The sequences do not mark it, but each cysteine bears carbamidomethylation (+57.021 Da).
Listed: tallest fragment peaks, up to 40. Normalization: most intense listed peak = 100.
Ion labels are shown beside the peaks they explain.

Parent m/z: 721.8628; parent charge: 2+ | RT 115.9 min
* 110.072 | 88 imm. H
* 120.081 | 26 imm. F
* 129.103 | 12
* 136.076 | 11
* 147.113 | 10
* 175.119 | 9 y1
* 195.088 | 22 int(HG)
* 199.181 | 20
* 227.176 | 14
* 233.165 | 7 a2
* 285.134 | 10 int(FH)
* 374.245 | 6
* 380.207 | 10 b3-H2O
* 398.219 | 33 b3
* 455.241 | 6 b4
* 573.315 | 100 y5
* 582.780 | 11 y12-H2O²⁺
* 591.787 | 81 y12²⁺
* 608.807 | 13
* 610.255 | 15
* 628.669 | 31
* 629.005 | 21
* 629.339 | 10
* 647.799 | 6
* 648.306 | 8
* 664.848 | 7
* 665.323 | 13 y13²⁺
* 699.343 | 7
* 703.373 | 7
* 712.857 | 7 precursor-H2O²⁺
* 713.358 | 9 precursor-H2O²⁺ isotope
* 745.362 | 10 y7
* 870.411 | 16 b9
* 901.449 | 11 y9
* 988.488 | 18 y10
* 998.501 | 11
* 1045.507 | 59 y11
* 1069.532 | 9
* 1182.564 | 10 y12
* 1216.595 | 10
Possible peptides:
- IFHGSGVGDPFGPR 0.99
Molecular formula: C66H95N19O18
Calculated monoisotopic mass: 1441.7102 Da
Share of listed intensity explained: 71%
Source protein: SPRY domain-containing protein 3 (SPRYD3, Q8NCJ5)
Taxon: Homo sapiens
Residues whose order the peaks leave open: G6-V7, G8-D9, P10-P13

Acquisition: The sample derives from Homo sapiens. Sample details: material: cells; extract: HLA class I bound peptides (immunoprecipitation); fraction: SCX fraction 3. Ions fragmented via HCD.